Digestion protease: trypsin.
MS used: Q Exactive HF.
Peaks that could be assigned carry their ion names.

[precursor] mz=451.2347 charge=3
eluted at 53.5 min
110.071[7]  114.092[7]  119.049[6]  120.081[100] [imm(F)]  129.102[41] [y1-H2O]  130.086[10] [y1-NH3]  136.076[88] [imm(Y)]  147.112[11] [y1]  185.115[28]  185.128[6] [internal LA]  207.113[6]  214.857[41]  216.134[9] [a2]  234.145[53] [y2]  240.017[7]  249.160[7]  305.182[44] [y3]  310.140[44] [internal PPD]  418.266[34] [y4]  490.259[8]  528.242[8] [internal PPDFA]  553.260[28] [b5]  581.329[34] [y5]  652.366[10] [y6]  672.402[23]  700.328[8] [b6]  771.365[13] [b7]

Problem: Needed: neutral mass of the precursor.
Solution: 1350.682 Da, the result of (m/z minus 1.00728) times 3.

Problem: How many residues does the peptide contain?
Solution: A total of 12 residues.

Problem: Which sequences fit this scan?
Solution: DKPPDFAYLASK
P(correct): 0.99